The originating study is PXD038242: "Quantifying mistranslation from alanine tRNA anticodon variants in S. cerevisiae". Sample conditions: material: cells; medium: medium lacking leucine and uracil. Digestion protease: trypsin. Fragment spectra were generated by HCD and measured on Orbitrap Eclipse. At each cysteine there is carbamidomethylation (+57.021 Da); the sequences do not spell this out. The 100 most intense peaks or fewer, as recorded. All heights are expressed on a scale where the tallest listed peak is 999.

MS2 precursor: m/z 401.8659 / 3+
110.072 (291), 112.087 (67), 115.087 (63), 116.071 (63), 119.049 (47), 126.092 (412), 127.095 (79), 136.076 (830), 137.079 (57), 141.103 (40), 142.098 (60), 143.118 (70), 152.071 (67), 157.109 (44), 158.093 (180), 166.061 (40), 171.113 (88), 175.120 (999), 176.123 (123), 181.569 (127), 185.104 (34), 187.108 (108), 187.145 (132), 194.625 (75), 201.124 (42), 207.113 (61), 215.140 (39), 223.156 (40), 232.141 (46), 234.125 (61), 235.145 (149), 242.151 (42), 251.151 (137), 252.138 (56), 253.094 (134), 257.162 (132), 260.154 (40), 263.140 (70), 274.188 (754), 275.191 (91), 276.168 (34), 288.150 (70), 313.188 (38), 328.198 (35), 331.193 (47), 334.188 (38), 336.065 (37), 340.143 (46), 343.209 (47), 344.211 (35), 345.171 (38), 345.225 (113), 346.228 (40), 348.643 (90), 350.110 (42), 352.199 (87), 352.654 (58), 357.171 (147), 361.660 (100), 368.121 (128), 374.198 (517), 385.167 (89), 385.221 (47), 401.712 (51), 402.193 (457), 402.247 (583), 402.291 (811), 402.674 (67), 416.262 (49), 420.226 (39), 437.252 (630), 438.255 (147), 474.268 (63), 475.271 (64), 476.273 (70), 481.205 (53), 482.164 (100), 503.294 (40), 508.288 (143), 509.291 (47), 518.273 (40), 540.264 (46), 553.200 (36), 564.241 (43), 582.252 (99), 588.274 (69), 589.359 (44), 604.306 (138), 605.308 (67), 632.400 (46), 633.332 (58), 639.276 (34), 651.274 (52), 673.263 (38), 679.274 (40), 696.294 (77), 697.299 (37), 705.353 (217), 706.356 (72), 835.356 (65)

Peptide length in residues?
Residue count: 10.

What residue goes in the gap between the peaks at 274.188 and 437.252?
Gap 163.064: tyrosine (Y), residue mass 163.063.

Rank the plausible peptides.
TLHDDNAYVR 99%

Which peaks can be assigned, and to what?
y(1)	175.120
imm Y	136.076
y(2)	274.188
y(3)	437.252
imm H	110.072
y(1)-NH3	158.093
internal-YV-CO	235.145
y(3) 13C	438.255
y(4)	508.288
internal-LH	251.151
internal-HD	253.094
a(2)	187.145
y(2)-NH3	257.162
internal-HDD	368.121
y(1) 13C	176.123
internal-HDDN	482.164
b(5)	582.252
y(2) 13C	275.191
b(3)	352.199
b(6)	696.294
internal-YV	263.140
imm R-NH3	112.087
y(7)-NH3	835.356
imm Y 13C	137.079
internal-LHDD	481.205
y(4) 13C	509.291
y(1)-H2O	157.109
b(5)-H2O	564.241
internal-LH-CO	223.156
b(6)-NH3	679.274
y(3)-NH3	420.226
b(2)	215.140
b(3)-H2O	334.188
b(6) 13C	697.299

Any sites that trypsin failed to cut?
There are none.

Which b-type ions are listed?
b2, b3, b5 and b6.